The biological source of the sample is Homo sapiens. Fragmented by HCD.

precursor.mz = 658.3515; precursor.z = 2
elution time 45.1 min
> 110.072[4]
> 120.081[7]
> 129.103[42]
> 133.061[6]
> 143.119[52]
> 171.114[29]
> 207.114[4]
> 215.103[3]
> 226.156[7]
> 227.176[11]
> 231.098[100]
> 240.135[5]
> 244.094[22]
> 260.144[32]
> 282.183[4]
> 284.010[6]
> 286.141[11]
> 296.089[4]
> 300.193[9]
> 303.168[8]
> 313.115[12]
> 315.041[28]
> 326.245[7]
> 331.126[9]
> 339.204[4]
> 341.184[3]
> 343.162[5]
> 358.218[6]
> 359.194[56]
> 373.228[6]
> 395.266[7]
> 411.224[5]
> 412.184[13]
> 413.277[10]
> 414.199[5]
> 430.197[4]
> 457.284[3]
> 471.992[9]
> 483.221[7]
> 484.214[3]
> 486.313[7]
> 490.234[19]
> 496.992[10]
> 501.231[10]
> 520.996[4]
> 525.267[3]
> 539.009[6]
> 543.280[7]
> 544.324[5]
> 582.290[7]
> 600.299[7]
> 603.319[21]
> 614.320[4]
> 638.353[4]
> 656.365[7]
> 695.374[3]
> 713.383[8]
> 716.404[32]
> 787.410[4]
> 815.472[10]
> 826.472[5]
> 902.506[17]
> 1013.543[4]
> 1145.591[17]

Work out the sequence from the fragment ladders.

The precursor at m/z 658.3515 with charge 2+ has a neutral mass of 1314.688 Da.

From a start of water plus a proton (19.018), the y ions read from the C-terminal end:
y2 231.098: +212.080 = a gap that fits D + P (order open)
y3 359.194: +128.096 = K
y4 490.234: +131.040 = M
y5 603.319: +113.085 = L/I
y6 716.404: +113.085 = L/I
y7 815.472: +99.068 = V
y8 902.506: +87.034 = S
y10 1145.591: +243.085 = a gap that fits D + Q, or E + N, or G + W (order open)
Last y ion to whole peptide (MH+): 170.10 = a gap that fits A + V, or G + L/I (order open)

Series: b; read from: N-terminus; start: a proton (1.007):
b2 171.114: +170.107 = a gap that fits A + V, or G + L/I (order open)
b3 286.141: +115.027 = D
b4 414.199: +128.058 = Q
b5 501.231: +87.032 = S
b6 600.299: +99.068 = V
b7 713.383: +113.084 = L/I
b8 826.472: +113.089 = L/I

From these steps alone: [gap 170.107]DQSVLLMK[gap 212.080]. Mass does not tell L from I, so L stands for either.

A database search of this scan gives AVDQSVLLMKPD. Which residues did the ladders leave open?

170.107 = AV (calculated 170.106)
212.080 = PD (calculated 212.080)
Total: 1314.685 Da calculated, 1314.688 Da from the precursor.

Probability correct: 99%
Peak assignments: 231.098 [y2 +PD], 359.194 [y3 +K], 490.234 [y4 +M], 603.319 [y5 +L], 716.404 [y6 +L], 815.472 [y7 +V], 902.506 [y8 +S], 1145.591 [y10 +DQ], 171.114 [b2 +AV], 286.141 [b3 +D], 414.199 [b4 +Q], 501.231 [b5 +S], 600.299 [b6 +V], 713.383 [b7 +L], 826.472 [b8 +L], 341.184 [y3-H2O], 1013.543 [y9-NH3], 614.320 [y11-NH3^2], 483.221 [b5-H2O], 582.290 [b6-H2O], 695.374 [b7-H2O], 143.119 [a2], 215.103 [VD internal], 226.156 [KP internal], 227.176 [LL internal], 244.094 [DQ internal], 260.144 [MK internal], 282.183 [SVL-H2O internal], 300.193 [SVL internal], 313.115 [DQS-H2O internal], 326.245 [VLL internal], 331.126 [DQS internal], 343.162 [VDQ internal], 358.218 [LLM internal], 373.228 [LMK internal], 413.277 [SVLL internal], 430.197 [VDQS internal], 457.284 [VLLM internal], 486.313 [LLMK internal]